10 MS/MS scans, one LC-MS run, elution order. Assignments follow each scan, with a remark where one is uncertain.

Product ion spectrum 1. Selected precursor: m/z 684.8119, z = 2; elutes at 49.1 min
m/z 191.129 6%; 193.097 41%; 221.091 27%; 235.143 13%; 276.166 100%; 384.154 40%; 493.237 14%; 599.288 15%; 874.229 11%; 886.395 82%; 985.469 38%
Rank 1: GYYVGTEHADTR, 90%
Mass error: -1.0 ppm
Labelled peaks: 193.097 a2; 221.091 b2; 276.166 y2; 384.154 b3; 493.237 y9^2+; 599.288 y5; 886.395 y8; 985.469 y9

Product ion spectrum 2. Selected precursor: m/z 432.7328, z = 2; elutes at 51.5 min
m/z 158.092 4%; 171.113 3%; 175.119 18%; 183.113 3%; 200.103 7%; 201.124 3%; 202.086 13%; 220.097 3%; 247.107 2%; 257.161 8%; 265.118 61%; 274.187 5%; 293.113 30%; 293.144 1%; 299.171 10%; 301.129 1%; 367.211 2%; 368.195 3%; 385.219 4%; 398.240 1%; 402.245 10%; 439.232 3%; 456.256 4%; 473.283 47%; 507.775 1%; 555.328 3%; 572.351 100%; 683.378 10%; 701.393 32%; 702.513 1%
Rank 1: YEVAQVR, 99%
Mass error: +1.1 ppm
Labelled peaks: 158.092 y1-17; 171.113 int. VA; 175.119 y1; 200.103 int. AQ; 257.161 y2-17; 265.118 a2; 274.187 y2; 293.113 b2; 299.171 int. VAQ; 385.219 y3-17; 398.240 int. VAQV; 402.245 y3; 456.256 y4-17; 473.283 y4; 555.328 y5-17; 572.351 y5; 683.378 y6-18; 701.393 y6

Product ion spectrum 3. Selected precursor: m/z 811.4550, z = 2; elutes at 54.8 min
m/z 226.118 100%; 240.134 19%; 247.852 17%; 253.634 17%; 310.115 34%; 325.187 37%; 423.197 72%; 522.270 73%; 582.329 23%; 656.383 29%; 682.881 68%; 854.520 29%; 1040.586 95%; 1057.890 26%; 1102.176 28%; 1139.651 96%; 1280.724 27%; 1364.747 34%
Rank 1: EKPQVGEVAAAGPGK(+14.02)R(+14.02), 30%; else EKPQVGE(+14.02)VAAAGPGK(+14.02)R, 5%; else something else, 65%
Labelled peaks, taking the likeliest candidate: 226.118 int. PQ; 240.134 b2-18; 325.187 int. PQV; 582.329 b5; 682.881 y14^2+; 854.520 y9; 1040.586 y11; 1139.651 y12; 1364.747 y14

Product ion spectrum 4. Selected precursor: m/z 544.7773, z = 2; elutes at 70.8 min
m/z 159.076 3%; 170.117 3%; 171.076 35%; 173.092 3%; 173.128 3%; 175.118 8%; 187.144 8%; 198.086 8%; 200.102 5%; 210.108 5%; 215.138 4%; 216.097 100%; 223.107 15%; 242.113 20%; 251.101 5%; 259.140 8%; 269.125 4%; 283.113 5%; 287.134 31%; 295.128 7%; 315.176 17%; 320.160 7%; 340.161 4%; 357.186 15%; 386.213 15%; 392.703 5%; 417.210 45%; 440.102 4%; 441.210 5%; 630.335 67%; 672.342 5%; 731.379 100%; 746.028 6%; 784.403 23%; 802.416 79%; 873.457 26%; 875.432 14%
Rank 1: SGAAATGRPPGF, 99%
Mass error: -0.9 ppm
Labelled peaks: 159.076 int. TG; 173.092 int. AT; 198.086 b3-18; 200.102 int. GAA; 216.097 b3; 223.107 y2; 259.140 a4; 269.125 b4-18; 287.134 b4; 315.176 int. TGR; 320.160 y3; 340.161 b5-18; 357.186 y7-18^2+; 386.213 int. ATGR; 392.703 y8-18^2+; 417.210 y4; 441.210 b6-18; 630.335 y6; 672.342 b8; 731.379 y7; 784.403 y8-18; 802.416 y8; 873.457 y9

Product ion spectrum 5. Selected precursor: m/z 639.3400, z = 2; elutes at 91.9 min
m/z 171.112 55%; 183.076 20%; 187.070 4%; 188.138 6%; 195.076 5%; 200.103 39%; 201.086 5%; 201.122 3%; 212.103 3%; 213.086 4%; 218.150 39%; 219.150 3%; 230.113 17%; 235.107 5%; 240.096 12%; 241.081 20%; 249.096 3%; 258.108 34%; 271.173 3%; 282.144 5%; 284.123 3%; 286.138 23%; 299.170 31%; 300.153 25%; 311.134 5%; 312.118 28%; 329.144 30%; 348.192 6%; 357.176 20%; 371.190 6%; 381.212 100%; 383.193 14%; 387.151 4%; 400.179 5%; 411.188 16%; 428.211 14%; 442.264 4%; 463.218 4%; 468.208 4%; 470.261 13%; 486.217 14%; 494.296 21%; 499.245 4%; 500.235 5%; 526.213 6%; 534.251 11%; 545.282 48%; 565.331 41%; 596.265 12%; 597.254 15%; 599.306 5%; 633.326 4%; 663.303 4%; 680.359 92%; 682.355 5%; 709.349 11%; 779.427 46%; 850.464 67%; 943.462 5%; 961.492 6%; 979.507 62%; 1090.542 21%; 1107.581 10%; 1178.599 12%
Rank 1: VAQEAVDAIYAK, 99%
Mass error: -0.7 ppm
Labelled peaks: 171.112 b2; 183.076 int. EA-18; 187.070 int. DA; 200.103 int. AQ; 201.086 int. EA; 201.122 y2-17; 218.150 y2; 230.113 int. QE-28; 235.107 int. YA; 240.096 int. QE-18; 258.108 int. QE; 271.173 a3; 282.144 b3-17; 286.138 int. AVD; 299.170 b3; 300.153 int. EAV; 311.134 int. AQE-18; 329.144 int. AQE; 348.192 int. AIY; 357.176 int. AVDA; 381.212 y3; 400.179 int. AQEA; 411.188 b4-17; 428.211 b4; 463.218 int. DAIY; 494.296 y4; 499.245 b5; 545.282 y10-18^2+; 565.331 y5; 680.359 y6; 779.427 y7; 850.464 y8; 961.492 y9-18; 979.507 y9; 1090.542 y10-17; 1178.599 y11

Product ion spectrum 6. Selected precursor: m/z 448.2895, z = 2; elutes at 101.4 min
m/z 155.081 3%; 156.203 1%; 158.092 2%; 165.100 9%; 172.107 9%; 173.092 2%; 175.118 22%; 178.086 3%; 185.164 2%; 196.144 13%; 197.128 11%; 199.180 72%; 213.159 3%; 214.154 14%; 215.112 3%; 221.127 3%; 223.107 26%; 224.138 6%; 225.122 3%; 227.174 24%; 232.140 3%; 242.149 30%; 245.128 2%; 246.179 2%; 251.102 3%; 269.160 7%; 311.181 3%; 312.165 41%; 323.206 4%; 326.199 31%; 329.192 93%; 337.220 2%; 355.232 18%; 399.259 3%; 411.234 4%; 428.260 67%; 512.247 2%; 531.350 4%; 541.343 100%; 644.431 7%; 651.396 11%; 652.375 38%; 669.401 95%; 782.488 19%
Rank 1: ILQIVPGR, 99%
Mass error: -0.7 ppm
Labelled peaks: 155.081 int. PG; 158.092 y1-17; 175.118 y1; 185.164 int. IV-28; 197.128 int. VP; 199.180 a2; 213.159 int. IV; 214.154 int. LQ-28; 215.112 y2-17; 227.174 b2; 232.140 y2; 242.149 int. LQ; 311.181 y3-18; 312.165 y3-17; 329.192 y3; 337.220 b3-18; 355.232 b3; 411.234 y4-17; 428.260 y4; 541.343 y5; 652.375 y6-17; 669.401 y6; 782.488 y7

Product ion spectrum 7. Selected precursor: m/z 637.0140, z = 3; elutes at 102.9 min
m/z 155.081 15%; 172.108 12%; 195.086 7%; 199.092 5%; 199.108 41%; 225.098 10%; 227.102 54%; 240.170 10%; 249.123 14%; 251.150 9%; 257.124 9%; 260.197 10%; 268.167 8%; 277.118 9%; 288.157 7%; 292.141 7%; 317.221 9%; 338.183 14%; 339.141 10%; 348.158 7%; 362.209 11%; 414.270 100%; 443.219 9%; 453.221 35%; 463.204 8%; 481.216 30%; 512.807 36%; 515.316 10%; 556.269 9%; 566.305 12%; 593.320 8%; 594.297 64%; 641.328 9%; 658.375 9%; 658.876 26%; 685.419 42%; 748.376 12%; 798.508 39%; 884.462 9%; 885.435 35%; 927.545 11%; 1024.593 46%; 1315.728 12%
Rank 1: no reliable match

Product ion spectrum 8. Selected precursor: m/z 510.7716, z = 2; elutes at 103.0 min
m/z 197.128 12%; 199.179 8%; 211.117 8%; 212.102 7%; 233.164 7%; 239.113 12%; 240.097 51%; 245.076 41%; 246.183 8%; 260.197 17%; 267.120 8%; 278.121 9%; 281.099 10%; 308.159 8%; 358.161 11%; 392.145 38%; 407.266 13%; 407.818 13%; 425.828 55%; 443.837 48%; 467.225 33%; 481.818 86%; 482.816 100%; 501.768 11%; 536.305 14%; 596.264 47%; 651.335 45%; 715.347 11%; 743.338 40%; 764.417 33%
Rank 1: unknown

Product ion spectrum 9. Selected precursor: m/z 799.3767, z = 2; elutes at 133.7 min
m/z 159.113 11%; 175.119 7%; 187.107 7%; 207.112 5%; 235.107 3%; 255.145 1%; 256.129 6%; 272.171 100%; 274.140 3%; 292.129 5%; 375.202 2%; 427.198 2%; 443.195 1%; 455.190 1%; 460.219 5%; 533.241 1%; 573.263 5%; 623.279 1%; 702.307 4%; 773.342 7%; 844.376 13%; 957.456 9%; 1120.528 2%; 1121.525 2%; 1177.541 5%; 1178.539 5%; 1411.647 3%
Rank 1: SVSFGYLAAEGEDPR, 99%
Mass error: -2.0 ppm
Labelled peaks: 159.113 a2; 175.119 y1; 187.107 b2; 207.112 int. SF-28; 235.107 int. SF; 255.145 y2-17; 256.129 b3-18; 272.171 y2; 274.140 b3; 292.129 int. SFG; 455.190 int. SFGY; 460.219 b5-18; 573.263 y5; 623.279 b6-18; 702.307 y6; 773.342 y7; 844.376 y8; 957.456 y9; 1120.528 y10; 1121.525 y10 M+1; 1177.541 y11; 1178.539 y11 M+1; 1411.647 y13

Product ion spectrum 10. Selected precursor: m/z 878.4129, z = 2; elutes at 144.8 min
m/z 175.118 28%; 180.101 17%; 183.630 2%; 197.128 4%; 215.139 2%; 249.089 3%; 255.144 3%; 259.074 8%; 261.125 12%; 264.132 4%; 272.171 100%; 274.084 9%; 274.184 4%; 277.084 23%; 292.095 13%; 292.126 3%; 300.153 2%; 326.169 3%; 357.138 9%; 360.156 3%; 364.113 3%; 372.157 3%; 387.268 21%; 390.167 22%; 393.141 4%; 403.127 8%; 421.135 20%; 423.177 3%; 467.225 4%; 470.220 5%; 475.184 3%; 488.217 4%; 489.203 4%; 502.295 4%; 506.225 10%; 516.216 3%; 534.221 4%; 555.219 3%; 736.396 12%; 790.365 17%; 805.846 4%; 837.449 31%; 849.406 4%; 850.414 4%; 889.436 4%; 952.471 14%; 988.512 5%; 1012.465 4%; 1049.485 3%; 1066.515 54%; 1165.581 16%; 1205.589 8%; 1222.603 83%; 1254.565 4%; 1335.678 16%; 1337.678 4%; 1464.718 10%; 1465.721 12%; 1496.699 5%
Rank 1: none found

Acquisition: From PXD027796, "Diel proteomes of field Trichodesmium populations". Sample details: organism: Trichodesmium; material: colonies of mixed morphology; setting: open ocean surface, subtropical Atlantic; extract: SDS protein extract, tryptic digest. Digestion of the proteins employed trypsin. Source instrument: Q Exactive HF.